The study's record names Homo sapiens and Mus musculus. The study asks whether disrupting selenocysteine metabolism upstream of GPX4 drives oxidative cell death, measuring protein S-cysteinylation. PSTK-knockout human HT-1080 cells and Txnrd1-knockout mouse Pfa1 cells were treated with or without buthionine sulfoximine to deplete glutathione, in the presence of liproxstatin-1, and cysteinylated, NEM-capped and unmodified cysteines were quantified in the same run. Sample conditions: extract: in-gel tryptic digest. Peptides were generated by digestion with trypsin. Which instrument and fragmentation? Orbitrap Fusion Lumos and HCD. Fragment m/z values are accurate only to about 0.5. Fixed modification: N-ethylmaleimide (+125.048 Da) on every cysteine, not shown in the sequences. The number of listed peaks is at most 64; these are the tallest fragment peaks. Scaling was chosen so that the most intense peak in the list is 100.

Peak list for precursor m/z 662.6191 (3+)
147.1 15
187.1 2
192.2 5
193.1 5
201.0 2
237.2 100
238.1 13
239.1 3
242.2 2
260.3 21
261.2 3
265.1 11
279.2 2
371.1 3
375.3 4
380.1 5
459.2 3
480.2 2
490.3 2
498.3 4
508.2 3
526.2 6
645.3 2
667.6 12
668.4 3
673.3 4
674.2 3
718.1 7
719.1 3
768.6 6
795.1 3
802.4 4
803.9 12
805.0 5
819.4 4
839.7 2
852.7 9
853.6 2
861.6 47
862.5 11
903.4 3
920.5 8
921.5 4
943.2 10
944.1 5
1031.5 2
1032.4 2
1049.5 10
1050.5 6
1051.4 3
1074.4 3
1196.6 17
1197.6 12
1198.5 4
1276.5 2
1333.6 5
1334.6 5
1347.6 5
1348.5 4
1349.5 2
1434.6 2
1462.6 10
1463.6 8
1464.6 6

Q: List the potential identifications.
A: TYDATTHFETTCDDIK (99%)

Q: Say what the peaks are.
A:
- 237.2: a2
- 861.6: y14++
- 260.3: y2
- 1196.6: y9
- 147.1: y1
- 667.6: y10++
- 803.9: y13++
- 1197.6: y9 isotope
- 265.1: b2
- 1049.5: y8
- 943.2: y15++
- 852.7: y14-H2O++ or y14-NH3++
- 1050.5: y8 isotope
- 768.6: y12++
- 380.1: b3
- 1333.6: y10
- 1334.6: y10 isotope
- 375.3: y3
- 819.4: y6
- 802.4: y6-NH3
- 903.4: y7-NH3
- 1434.6: y11
- 490.3: y4
- 1031.5: y8-H2O
- 242.2: y2-H2O

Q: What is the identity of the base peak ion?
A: The peak at m/z 237.2 is the ion a2, which here means the first 2 residues (TY), charge 1+, minus CO.

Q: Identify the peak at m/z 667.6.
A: Identity of m/z 667.6: y10++ - the last 10 residues (HFETTCDDIK), charge 2+.